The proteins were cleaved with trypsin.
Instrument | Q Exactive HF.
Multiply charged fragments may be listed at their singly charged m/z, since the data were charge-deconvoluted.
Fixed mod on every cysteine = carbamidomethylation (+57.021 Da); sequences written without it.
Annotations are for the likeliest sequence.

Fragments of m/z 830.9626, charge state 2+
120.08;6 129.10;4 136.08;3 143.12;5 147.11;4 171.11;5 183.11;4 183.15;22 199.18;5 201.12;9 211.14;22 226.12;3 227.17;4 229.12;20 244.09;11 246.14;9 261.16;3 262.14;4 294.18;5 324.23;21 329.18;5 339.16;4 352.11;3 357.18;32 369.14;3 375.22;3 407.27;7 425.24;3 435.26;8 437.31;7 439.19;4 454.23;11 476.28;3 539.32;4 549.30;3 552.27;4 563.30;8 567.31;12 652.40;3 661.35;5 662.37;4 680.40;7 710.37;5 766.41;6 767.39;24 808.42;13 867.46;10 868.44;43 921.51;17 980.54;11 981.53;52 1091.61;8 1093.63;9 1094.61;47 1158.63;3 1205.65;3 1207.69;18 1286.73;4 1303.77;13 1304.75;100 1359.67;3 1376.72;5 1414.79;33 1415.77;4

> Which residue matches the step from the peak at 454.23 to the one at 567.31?
The gap amounts to 113.08; the matching residue is leucine or isoleucine (L/I) at residue mass 113.08.

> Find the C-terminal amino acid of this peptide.
That is lysine (K).

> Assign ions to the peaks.
y1+ +K (147.11); y2+ +N[Deamidated] (262.14); y3+ +L (375.22); y4+ +T (476.28); y5+ +S (563.30); y6+ +F (710.37); y7+ +G (767.39); y8+ +T (868.44); y9+ +L (981.53); y10+ +I (1094.61); y11+ +I (1207.69); y12+ +P (1304.75); b2+ +LD (229.12); b3+ +Q (357.18); b4+ +P (454.23); b5+ +I (567.31); b6+ +I (680.40); y1-H2O+ (129.10); y12-H2O+ (1286.73); y13-H2O+ (1414.79); y13-NH3+ (1415.77); b3-H2O+ (339.16); b5-H2O+ (549.30); a2+ (201.12); a3+ (329.18); a5+ (539.32); int PI-CO (183.15); int II-CO (199.18); int PI (211.14); int QP (226.12); int II (227.17); int DQ (244.09); int PII (324.23); int PIIL (437.31); immonium F (120.08)

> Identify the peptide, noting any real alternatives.
LDQPIILTGFSTLN[Deamidated]K - 0.95

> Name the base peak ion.
The signal at m/z 1304.75 corresponds to y12+, namely the last 12 residues (PIILTGFSTLNK), charge 1+.

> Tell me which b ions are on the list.
b2, b3, b4, b5 and b6.